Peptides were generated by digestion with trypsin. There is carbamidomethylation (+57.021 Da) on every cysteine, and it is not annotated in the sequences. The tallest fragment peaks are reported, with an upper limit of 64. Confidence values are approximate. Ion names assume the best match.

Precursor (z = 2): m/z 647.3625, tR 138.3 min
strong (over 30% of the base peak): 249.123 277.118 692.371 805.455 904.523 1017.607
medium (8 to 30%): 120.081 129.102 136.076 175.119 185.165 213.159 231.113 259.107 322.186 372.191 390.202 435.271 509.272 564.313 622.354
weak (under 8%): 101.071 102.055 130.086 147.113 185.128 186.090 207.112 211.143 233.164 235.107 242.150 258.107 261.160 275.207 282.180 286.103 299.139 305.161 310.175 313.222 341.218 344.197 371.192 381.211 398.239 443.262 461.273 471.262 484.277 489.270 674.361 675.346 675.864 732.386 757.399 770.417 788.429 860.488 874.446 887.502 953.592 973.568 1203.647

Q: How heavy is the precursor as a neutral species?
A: The neutral mass is 1292.710 Da, from (m/z − 1.00728) × 2.

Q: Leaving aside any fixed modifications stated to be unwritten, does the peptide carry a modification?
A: No modification to report.

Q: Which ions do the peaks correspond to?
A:
* 101.071 = Imm-Q
* 102.055 = a1
* 120.081 = Imm-F
* 175.119 = y1
* 185.165 = internal-LV-CO
* 213.159 = internal-LV
* 233.164 = internal-FL-CO
* 242.150 = internal-LQ
* 249.123 = a2
* 258.107 = internal-QE
* 259.107 = b2-H2O
* 261.160 = internal-FL
* 277.118 = b2
* 305.161 = y2-NH3
* 322.186 = y2
* 341.218 = internal-VLQ
* 371.192 = internal-LQE
* 372.191 = b3-H2O
* 390.202 = b3
* 435.271 = y3
* 461.273 = a4
* 471.262 = b4-H2O
* 484.277 = internal-LQEI
* 489.270 = b4
* 564.313 = y4
* 674.361 = y5-H2O
* 675.346 = y5-NH3
* 692.371 = y5
* 788.429 = y6-NH3
* 805.455 = y6
* 887.502 = y7-NH3
* 904.523 = y7
* 1017.607 = y8

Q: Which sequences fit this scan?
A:
- EFLVLQEIFR 99%

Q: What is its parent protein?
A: Calcium uptake protein 3, mitochondrial (Micu3, Q9CTY5), residues 249 to 258.

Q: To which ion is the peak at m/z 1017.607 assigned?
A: The peak at m/z 1017.607 is assigned to y8, which represents the last 8 residues (LVLQEIFR), charge 1+.